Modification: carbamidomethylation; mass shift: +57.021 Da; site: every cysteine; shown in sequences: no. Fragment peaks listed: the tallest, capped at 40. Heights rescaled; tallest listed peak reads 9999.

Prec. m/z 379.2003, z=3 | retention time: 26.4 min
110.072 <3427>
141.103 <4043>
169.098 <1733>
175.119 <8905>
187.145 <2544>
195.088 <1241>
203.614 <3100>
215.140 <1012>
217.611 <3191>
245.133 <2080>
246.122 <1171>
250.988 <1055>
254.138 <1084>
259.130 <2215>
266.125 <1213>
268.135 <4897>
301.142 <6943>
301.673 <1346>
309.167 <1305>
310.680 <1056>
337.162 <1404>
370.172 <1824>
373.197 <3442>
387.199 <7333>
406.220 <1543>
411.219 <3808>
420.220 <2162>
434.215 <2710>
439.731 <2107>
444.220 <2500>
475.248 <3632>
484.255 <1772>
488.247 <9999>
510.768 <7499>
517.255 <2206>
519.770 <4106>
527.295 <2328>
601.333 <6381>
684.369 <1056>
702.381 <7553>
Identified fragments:
110.07 → H immonium
141.10 → a2
169.10 → b2
175.12 → y1
187.15 → internal TL-CO
195.09 → internal GH
215.14 → internal TL
217.61 → b5++
259.13 → b6-H2O++
266.13 → internal AGH
268.14 → b6++
337.16 → internal AAGH
370.17 → y3-NH3
373.20 → p-H2O+++
387.20 → y3
406.22 → a5
411.22 → y7-H2O++
420.22 → y7++
434.22 → b5
439.73 → y8-H2O++
475.25 → y9-H2O++
484.26 → y9++
488.25 → y4
510.77 → y10-H2O++
517.26 → b6-H2O
519.77 → y10++
601.33 → y5
684.37 → y6-H2O
702.38 → y6
Top hit: PAAGHTLTPDR
Assignment confidence: 0.99
Modifications: none
Chemical formula: C48H78N16O16
Theoretical neutral mass: 1134.5782 Da
Mass error: +0.8 ppm
Explained intensity: 81%
Backbone bonds with an ion: 8 of 10
Protein's organism: Homo sapiens
Precursor neutral mass: 1134.579 Da
Stretches of unproven order: A3-G4, P9-D10

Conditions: Sample species: Homo sapiens. The fragments were produced by HCD.